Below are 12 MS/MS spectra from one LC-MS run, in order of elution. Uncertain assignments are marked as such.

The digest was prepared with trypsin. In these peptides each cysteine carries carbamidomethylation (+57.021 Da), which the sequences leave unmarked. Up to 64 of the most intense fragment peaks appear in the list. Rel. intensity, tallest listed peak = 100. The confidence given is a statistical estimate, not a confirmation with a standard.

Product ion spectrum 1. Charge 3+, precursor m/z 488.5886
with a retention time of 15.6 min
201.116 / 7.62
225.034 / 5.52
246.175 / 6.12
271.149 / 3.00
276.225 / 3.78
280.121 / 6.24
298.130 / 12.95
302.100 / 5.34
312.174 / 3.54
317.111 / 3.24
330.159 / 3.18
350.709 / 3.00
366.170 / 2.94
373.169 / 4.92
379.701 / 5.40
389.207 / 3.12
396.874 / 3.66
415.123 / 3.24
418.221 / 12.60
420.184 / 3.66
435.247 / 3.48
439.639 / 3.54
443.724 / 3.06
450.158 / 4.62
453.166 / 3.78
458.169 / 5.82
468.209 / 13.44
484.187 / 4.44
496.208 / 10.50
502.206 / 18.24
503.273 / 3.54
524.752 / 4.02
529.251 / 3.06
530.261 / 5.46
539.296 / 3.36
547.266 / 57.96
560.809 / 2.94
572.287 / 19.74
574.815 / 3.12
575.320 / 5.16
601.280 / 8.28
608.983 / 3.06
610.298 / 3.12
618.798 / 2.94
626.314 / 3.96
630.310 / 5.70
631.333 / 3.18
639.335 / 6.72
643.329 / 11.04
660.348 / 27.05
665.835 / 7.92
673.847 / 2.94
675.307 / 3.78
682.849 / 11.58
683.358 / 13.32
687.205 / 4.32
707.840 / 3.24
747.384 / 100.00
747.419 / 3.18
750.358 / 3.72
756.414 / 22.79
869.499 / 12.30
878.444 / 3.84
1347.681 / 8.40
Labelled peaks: 312.174 is y2 +HR, 572.287 is y4 +PY, 643.329 is y5 +A, 756.414 is y6 +I, 869.499 is y7 +I, 435.247 is y7^2, 539.296 is y9^2 +AH, 574.815 is y10^2 +A, 639.335 is y11^2 +E, 682.849 is y12^2 +S, 1347.681 is y12-NH3, 673.847 is y12-H2O^2
Shortlist:
  VSEAAHIIAPYHR	99%
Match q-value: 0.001 | Measured neutral mass: 1462.744 Da

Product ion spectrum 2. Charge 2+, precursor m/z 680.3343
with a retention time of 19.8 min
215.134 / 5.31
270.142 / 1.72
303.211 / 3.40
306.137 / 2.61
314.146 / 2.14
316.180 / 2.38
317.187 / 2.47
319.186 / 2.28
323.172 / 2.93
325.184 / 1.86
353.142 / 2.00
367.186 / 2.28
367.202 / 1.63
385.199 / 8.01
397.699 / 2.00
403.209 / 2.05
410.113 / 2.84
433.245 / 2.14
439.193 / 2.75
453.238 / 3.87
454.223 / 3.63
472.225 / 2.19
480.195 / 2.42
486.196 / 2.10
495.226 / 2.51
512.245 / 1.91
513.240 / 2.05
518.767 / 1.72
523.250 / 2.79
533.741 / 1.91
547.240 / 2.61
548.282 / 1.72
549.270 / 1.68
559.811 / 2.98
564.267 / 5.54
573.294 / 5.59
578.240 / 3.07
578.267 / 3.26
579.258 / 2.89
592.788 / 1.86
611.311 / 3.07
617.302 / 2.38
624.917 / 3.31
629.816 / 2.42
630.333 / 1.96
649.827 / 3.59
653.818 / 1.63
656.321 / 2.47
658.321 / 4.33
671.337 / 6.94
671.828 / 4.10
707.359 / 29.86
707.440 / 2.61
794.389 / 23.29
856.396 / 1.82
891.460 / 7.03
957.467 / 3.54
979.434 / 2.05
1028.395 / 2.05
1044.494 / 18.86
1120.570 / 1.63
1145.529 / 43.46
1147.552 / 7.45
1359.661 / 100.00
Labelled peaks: 303.211 is y2 +RK, 707.359 is y5 +PCF, 794.389 is y6 +S, 397.699 is y6^2, 1044.494 is y8 +SY, 1145.529 is y9 +T, 629.816 is y10^2 +L, 316.180 is b3 +TLT, 564.267 is y9-H2O^2, 1359.661 is prec
Shortlist:
  TLTSYSPCFRK	99%
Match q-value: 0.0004 | Measured neutral mass: 1358.654 Da

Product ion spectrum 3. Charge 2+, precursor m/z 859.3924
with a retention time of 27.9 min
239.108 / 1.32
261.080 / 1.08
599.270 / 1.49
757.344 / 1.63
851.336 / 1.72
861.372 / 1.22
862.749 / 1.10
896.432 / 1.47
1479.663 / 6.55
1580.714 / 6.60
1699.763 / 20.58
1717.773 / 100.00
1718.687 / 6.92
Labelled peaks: 896.432 is y8, 1479.663 is y13, 1580.714 is y14 +T
Shortlist:
  HTPEIEDQLGYACGK	60%
  something else	40%
Measured neutral mass: 1716.770 Da

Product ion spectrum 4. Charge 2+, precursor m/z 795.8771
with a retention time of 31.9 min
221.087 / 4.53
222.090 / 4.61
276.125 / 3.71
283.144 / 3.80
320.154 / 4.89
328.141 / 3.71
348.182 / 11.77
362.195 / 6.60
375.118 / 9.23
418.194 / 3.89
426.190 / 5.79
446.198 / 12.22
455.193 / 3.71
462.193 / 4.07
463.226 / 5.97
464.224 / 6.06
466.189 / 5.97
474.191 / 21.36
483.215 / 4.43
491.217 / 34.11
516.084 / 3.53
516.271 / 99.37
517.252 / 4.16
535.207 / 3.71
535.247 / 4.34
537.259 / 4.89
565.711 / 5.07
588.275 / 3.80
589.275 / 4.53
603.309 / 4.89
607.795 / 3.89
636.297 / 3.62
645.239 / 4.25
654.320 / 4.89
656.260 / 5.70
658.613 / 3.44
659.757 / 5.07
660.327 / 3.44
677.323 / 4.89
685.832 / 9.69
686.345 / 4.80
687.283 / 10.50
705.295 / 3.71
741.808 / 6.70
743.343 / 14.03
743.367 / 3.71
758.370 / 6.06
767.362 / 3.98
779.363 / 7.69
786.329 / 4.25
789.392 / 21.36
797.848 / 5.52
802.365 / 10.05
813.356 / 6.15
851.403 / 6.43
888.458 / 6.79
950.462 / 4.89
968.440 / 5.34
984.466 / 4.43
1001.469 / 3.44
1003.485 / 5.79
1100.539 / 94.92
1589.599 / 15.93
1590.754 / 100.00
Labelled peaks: 348.182 is y3 +NSK, 516.271 is y5 +PA, 789.392 is y7 +CI, 888.458 is y8 +V, 1003.485 is y9 +D, 1100.539 is y10 +P, 607.795 is y11^2 +N, 636.297 is y12^2 +G, 685.832 is y13^2 +V, 767.362 is y14^2 +Y, 221.087 is b2 +GY, 320.154 is b3 +V, 491.217 is b5 +GN, 588.275 is b6 +P, 802.365 is b8 +DV, 677.323 is y13-NH3^2, 758.370 is y14-H2O^2, 474.191 is b5-NH3, 463.226 is a5
Shortlist:
  GYVGNPDVCIPANSK	99%
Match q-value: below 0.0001 | Measured neutral mass: 1589.740 Da

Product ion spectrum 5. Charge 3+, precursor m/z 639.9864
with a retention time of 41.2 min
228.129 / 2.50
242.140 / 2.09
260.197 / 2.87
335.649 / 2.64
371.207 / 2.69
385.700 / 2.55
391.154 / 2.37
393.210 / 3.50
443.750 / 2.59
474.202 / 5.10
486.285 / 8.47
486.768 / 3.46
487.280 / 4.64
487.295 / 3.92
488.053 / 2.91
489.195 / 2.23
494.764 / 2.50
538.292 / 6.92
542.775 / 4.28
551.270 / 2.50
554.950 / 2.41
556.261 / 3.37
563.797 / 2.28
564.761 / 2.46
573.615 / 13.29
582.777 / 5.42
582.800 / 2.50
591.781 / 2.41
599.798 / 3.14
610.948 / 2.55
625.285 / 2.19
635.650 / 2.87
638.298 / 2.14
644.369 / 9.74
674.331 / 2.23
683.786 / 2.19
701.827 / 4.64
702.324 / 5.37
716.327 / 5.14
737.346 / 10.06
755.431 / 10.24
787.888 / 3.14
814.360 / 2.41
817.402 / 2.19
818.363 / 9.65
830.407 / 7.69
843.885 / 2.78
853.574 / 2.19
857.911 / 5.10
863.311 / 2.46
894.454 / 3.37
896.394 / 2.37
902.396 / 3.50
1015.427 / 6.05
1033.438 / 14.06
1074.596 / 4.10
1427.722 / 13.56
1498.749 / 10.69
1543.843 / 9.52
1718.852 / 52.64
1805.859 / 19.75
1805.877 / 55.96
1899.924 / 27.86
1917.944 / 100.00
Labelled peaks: 644.369 is y7, 486.768 is y10^2 +SLQ, 556.261 is b4, 335.649 is b5^2 +N, 1033.438 is b8 +FES, 701.827 is b11^2 +LQQ, 737.346 is b12^2 +A, 857.911 is b15^2 +VAA, 542.775 is y11-NH3^2, 1015.427 is b8-H2O, 564.761 is b9-H2O^2, 1917.944 is prec, 702.324 is b11^2 13C
Shortlist:
  RFDHNFESLQQAVAAGK	90%
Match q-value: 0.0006 | Measured neutral mass: 1916.937 Da
Likely co-fragmented peptide: ISGYATDHGFDRIPELK (3+, m/z 640.32): 260.197 is y2, 902.396 is b9, 1074.596 is y9, 1427.722 is y12, 1498.749 is y13, 1805.877 is y16

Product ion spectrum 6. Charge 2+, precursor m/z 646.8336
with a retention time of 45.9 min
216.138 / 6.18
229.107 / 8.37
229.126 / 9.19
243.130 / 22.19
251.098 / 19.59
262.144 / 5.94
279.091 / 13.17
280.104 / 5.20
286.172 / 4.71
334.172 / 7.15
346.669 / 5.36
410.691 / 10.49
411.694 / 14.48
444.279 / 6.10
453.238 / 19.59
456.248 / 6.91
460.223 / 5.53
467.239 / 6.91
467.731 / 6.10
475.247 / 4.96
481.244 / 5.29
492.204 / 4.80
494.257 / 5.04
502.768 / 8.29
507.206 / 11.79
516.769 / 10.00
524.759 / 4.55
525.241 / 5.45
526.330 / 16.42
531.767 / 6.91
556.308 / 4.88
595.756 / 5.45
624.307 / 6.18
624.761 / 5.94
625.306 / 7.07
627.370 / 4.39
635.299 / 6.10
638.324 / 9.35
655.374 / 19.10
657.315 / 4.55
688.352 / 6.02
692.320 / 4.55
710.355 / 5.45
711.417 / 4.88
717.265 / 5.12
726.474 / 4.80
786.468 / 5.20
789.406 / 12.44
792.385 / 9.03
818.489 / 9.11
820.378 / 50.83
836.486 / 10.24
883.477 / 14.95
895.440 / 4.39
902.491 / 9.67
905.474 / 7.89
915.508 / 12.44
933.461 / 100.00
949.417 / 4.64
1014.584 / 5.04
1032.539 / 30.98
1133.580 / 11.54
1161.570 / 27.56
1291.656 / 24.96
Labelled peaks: 786.468 is y7, 915.508 is y8 +E, 1014.584 is y9 +V, 507.206 is b4, 635.299 is b5 +K, 692.320 is b6 +G, 820.378 is b7 +Q, 410.691 is b7^2, 933.461 is b8 +I, 467.239 is b8^2, 1032.539 is b9 +V, 516.769 is b9^2, 1161.570 is b10 +E, 243.130 is y2-H2O, 251.098 is a2, 792.385 is a7, 1133.580 is a10, 638.324 is prec-NH3^2
Shortlist:
  YDVEKGQIVEL	99%
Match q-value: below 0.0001 | Measured neutral mass: 1291.653 Da

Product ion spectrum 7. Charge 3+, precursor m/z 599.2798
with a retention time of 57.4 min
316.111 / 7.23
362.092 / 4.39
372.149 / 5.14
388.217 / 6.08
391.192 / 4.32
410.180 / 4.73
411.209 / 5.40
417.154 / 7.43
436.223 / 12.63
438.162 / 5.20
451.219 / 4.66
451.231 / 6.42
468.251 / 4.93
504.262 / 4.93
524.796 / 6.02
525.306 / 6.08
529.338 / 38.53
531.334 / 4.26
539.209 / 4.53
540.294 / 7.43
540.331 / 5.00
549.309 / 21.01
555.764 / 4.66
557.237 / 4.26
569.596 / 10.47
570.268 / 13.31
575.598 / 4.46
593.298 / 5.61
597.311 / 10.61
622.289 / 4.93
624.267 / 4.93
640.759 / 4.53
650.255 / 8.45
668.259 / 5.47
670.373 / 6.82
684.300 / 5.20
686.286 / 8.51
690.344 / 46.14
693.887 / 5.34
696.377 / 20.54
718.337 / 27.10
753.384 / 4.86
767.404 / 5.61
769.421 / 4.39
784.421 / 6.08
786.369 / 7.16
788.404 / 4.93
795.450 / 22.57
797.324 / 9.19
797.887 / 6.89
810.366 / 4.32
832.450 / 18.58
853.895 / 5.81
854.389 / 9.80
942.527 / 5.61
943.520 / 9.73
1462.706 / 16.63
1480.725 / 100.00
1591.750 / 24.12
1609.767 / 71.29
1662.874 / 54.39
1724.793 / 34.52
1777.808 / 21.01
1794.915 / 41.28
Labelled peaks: 436.223 is y3 +FNR, 549.309 is y4 +L, 696.377 is y5 +F, 795.450 is y6 +V, 942.527 is y7 +F, 540.294 is y8^2 +H, 597.311 is y9^2 +N, 690.344 is y11^2 +GE, 1480.725 is y12 +T, 1609.767 is y13 +E, 1724.793 is y14 +D, 316.111 is b3 +ADE, 417.154 is b4 +T, 624.267 is b11^2, 1462.706 is y12-H2O, 1591.750 is y13-H2O, 853.895 is y14-H2O^2, 854.389 is y14-NH3^2
Shortlist:
  ADETGENHFVFLFNR	99%
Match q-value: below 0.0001 | Measured neutral mass: 1794.818 Da

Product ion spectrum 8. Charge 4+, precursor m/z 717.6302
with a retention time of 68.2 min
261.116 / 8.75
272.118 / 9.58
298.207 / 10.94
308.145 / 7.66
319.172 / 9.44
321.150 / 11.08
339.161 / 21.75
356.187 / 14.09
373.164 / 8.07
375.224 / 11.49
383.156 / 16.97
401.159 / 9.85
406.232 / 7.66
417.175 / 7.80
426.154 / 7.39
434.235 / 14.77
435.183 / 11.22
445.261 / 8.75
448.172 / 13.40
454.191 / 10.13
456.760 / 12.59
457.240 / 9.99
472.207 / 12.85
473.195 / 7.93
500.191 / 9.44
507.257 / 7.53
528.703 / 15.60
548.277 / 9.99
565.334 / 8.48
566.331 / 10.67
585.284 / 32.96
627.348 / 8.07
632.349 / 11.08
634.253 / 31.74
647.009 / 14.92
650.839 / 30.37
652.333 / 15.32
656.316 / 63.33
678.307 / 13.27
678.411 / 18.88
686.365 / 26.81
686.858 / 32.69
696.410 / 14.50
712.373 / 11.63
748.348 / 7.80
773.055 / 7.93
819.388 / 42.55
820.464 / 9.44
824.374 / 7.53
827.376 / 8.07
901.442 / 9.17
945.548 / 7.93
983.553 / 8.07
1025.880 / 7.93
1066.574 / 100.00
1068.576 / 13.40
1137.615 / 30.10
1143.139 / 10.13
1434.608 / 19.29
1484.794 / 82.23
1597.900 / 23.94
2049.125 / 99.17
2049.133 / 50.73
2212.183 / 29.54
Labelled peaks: 696.410 is y6, 1066.574 is y9 +PCI, 1137.615 is y10 +A, 650.839 is y11^2 +Y, 434.235 is y11^3, 686.365 is y12^2 +A, 1484.794 is y13 +I, 1597.900 is y14 +I, 632.349 is y17^3 +PSL, 2049.133 is y19 +PG, 2212.183 is y20 +Y, 585.284 is b6, 656.316 is b7 +A, 819.388 is b8 +Y, 565.334 is y5-NH3, 435.183 is int. AEAY
Shortlist:
  AIAEAEAYPGPSLIIAYAPCINHGIKK	90%
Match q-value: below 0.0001 | Measured neutral mass: 2866.492 Da

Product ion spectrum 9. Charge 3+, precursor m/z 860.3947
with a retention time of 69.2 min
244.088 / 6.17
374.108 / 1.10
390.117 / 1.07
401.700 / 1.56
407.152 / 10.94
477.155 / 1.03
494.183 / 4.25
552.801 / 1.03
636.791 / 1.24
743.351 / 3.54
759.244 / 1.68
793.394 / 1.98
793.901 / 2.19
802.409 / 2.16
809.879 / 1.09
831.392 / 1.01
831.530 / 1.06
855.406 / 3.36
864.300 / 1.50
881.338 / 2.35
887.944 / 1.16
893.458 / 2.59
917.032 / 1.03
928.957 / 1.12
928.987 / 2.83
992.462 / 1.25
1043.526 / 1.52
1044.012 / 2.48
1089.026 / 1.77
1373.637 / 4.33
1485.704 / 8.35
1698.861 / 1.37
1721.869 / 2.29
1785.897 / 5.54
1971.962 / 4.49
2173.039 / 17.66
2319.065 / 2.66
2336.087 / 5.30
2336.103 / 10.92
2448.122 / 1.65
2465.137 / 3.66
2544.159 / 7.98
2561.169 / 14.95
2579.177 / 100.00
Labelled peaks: 636.791 is y12^2, 1373.637 is y13 +T, 793.394 is y15^2 +VL, 1698.861 is y16 +L, 1785.897 is y17 +S, 893.458 is y17^2, 928.987 is y18^2 +A, 1971.962 is y19 +D, 1043.526 is y20^2 +N, 2173.039 is y21 +S, 2336.103 is y22 +Y, 2465.137 is y23 +E, 407.152 is b3 +NEY, 494.183 is b4 +S, 881.338 is b8, 2319.065 is y22-NH3, 2448.122 is y23-NH3, 477.155 is b4-NH3, 864.300 is b8-NH3, 992.462 is b19-NH3^2, 2579.177 is prec, 793.901 is y15^2 13C
Shortlist:
  NEYSNDASLVLTDAVHVGDTMEAK	90%
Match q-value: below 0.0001 | Measured neutral mass: 2578.162 Da

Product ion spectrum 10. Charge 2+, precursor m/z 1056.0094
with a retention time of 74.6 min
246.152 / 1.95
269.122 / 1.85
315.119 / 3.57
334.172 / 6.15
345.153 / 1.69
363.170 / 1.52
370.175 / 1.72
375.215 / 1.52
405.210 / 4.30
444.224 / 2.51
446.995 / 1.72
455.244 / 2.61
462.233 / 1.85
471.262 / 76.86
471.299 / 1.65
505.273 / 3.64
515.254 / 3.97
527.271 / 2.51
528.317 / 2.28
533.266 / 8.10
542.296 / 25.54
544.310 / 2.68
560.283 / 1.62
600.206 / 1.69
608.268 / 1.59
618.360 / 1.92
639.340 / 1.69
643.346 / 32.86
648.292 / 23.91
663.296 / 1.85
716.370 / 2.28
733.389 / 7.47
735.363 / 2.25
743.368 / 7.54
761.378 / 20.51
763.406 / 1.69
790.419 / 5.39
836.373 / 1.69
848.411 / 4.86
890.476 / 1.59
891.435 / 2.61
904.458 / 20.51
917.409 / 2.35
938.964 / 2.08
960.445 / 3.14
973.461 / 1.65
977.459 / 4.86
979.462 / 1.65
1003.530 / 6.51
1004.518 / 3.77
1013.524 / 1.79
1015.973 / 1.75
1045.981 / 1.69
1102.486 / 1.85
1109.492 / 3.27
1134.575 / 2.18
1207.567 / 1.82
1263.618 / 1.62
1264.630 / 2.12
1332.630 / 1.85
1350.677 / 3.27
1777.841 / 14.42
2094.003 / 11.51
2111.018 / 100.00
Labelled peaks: 246.152 is y2 +AR, 471.262 is y4 +PQ, 542.296 is y5 +A, 643.346 is y6 +T, 790.419 is y7 +F, 904.458 is y8 +N, 1003.530 is y9 +V, 1134.575 is y10 +M, 1263.618 is y11 +E, 1777.841 is y17, 938.964 is y18^2 +V, 334.172 is b3 +SFV, 405.210 is b4 +A, 462.233 is b5 +G, 533.266 is b6 +A, 648.292 is b7 +D, 761.378 is b8 +I, 848.411 is b9 +S, 977.459 is b10 +E, 1207.567 is b12 +MV, 1332.630 is y12-H2O, 444.224 is b5-H2O, 515.254 is b6-H2O, 743.368 is b8-H2O, 505.273 is a6, 2111.018 is prec, 1264.630 is y11 13C
Shortlist:
  SFVAGADISEMVNFTAPQAR	99%
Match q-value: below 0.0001 | Measured neutral mass: 2110.004 Da

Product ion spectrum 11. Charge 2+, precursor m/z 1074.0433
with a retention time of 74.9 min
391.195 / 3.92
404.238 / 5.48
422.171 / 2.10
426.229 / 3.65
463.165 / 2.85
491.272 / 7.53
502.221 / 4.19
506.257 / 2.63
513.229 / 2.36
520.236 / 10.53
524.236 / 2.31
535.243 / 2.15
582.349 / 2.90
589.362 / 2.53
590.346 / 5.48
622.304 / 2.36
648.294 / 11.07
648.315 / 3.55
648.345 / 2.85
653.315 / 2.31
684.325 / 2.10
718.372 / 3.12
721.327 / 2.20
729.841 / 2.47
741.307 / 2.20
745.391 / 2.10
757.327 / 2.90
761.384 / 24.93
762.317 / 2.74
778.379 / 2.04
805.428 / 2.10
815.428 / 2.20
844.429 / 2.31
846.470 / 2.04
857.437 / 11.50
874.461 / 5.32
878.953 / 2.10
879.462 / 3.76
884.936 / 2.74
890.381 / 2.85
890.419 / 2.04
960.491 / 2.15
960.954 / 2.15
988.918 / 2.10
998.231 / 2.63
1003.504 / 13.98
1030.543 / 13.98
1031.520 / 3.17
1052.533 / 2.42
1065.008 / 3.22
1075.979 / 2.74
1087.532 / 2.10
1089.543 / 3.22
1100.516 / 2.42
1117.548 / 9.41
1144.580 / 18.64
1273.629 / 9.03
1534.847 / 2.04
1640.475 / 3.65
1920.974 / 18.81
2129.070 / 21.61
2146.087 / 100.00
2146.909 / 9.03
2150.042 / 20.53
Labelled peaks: 590.346 is y6, 1030.543 is y10, 1144.580 is y11 +N, 1273.629 is y12 +E, 878.953 is y16^2, 960.491 is y17^2 +Y, 391.195 is b3 +NIY, 520.236 is b4 +E, 648.294 is b5 +Q, 761.384 is b6 +L, 874.461 is b7 +L, 1003.504 is b8 +E, 1117.548 is b9 +N, 805.428 is y15-H2O^2, 502.221 is b4-H2O, 857.437 is b7-NH3, 1100.516 is b9-NH3, 846.470 is a7, 879.462 is y16^2 13C
Shortlist:
  NIYEQLLENPDEVVSGTVK	99%
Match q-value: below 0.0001 | Measured neutral mass: 2146.072 Da

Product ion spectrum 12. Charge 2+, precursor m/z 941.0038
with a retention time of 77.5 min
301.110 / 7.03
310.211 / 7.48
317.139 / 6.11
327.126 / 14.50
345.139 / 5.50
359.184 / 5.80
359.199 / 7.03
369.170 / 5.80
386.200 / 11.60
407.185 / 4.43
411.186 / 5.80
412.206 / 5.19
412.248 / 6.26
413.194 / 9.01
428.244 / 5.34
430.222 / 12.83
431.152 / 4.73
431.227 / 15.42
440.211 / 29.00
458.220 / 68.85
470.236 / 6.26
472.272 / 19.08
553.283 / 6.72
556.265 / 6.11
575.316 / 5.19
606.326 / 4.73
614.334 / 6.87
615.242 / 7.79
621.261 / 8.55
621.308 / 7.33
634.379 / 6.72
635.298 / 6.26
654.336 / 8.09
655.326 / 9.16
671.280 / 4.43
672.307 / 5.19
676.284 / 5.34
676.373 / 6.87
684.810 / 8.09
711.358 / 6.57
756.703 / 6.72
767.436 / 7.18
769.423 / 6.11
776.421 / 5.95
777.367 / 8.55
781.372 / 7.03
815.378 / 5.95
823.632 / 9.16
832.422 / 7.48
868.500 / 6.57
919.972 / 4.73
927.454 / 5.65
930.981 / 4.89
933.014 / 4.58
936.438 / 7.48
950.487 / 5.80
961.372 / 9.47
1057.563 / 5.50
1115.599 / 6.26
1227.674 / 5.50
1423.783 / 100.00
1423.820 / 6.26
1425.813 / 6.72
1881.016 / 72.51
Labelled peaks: 472.272 is y4, 676.373 is y6 +GF, 1057.563 is y10, 1227.674 is y12 +LG, 614.334 is y12^2, 1423.783 is y14 +PV, 345.139 is b4, 458.220 is b5 +I, 654.336 is b7 +PV, 767.436 is b8 +L, 327.126 is b4-H2O, 440.211 is b5-H2O, 310.211 is int. IPV
Shortlist:
  AGDTIPVLGPLGNGFPVEK	90%
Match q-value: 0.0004 | Measured neutral mass: 1879.993 Da